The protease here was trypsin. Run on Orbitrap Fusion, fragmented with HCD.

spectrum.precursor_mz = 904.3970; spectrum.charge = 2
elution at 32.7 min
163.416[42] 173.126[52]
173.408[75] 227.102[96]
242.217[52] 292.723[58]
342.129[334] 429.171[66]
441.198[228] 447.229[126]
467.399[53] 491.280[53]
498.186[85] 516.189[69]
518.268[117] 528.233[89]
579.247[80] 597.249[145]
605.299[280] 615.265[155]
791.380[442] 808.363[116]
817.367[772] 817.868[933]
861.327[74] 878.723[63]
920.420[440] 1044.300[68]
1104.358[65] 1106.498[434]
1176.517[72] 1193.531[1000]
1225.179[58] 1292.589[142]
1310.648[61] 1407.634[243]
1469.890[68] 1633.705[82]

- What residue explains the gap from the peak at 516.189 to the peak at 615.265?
  The interval measures 99.076 and matches valine (V), residue mass 99.068.

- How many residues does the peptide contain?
  Its length is 16 residues.

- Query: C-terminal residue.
  That is arginine (R).

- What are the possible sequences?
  {"SSPEDVSWEWSASANR": "99%"}

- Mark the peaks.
  y10 1193.531, y14(2+) M+1 817.868, y14(2+) 817.367, y7 791.380, y8 920.420, y9 1106.498, internal PED 342.129, y6 605.299, y12 1407.634, internal PEDV 441.198, b6 615.265, b6-18 597.249, y11 1292.589, y4 447.229, y5 518.268, y14-18(2+) 808.363, internal PE 227.102, b5-18 498.186, y10-17 1176.517, b5 516.189

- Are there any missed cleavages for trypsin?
  None present.

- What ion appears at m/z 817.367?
  The peak at m/z 817.367 comes from y14(2+), that is, the last 14 residues (PEDVSWEWSASANR), charge 2+.

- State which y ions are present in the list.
  y4, y5, y6, y7, y8, y9, y10, y11, y12 and y14.